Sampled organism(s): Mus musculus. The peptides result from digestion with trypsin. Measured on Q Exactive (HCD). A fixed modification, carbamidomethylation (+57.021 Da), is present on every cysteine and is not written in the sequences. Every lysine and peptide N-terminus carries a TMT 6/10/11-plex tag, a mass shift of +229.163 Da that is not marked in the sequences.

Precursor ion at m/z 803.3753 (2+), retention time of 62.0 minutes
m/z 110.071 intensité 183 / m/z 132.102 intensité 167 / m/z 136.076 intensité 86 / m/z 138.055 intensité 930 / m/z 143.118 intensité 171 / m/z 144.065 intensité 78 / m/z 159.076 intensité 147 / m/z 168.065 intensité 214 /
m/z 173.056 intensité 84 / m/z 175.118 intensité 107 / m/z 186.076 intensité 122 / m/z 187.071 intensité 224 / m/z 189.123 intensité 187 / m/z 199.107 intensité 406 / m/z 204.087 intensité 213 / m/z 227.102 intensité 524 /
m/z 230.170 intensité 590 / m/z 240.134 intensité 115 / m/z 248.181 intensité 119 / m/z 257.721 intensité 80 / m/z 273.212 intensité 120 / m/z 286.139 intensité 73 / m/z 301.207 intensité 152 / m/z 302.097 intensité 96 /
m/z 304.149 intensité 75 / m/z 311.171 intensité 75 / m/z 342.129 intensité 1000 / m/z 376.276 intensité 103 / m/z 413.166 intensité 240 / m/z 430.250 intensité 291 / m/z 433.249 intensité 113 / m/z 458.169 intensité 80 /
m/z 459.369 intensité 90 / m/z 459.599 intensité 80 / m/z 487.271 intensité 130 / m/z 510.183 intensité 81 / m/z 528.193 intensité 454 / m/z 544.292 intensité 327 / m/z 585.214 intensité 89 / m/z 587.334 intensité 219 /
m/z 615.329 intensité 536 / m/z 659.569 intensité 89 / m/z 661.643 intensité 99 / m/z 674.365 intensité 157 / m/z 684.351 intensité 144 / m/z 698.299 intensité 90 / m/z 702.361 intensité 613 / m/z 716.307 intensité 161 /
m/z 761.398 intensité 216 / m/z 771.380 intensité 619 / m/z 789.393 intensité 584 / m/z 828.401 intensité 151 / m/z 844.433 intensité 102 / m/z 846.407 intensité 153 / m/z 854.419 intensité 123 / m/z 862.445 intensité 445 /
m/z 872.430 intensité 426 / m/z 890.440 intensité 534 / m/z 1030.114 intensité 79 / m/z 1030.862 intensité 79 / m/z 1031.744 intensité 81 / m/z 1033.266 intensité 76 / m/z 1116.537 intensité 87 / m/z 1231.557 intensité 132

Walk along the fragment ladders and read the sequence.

Converting the precursor at m/z 803.3753 (2+) to neutral mass gives 1604.736 Da.

y ladder as read from the C-terminus, with water plus a proton (19.018) as the base:
y1 132.102: +113.084 = L/I
y2 189.123: +57.021 = G
y3 304.149: +115.026 = D
y 716.307: +412.158 = a gap of unknown composition
Final y -> MH+: 889.44 = a gap of unknown composition

From the N-terminus, the b series, with one proton (1.007) as its origin:
b1 301.207: +300.200 = A with the terminal +229.16
b2 430.250: +129.043 = E
b3 487.271: +57.021 = G
b4 544.292: +57.021 = G
b5 615.329: +71.037 = A
b6 702.361: +87.032 = S
b7 789.393: +87.032 = S
b8 890.440: +101.047 = T
b10 1116.537: +226.097 = possibly E + P
b11 1231.557: +115.020 = D

Between the cleavages of b 1231.557 and y 304.149, by the precursor mass: 71.04 = A

The steps fix AEGGASST<226.097>DADGL, where a mass stands for residues that they leave open. L = Leu or Ile.

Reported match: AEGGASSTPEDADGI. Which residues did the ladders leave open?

PE weighs 226.095, for the gap of 226.097.
The whole peptide comes to 1604.737 Da, against 1604.736 measured.

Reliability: very high, 99%
Matched peaks:
- 132.102: y1
- 189.123: y2
- 230.170: intact tag
- 273.212: a1
- 286.139: y3-H2O
- 301.207: b1
- 302.097: DAD internal
- 304.149: y3
- 342.129: PED internal
- 413.166: PEDA internal
- 430.250: b2
- 487.271: b3
- 528.193: PEDAD internal
- 544.292: b4
- 585.214: PEDADG internal
- 587.334: a5
- 615.329: b5
- 674.365: a6
- 684.351: b6-H2O
- 698.299: y7-H2O
- 702.361: b6
- 716.307: y7
- 761.398: a7
- 771.380: b7-H2O
- 789.393: b7
- 862.445: a8
- 872.430: b8-H2O
- 890.440: b8
- 1116.537: b10
- 1231.557: b11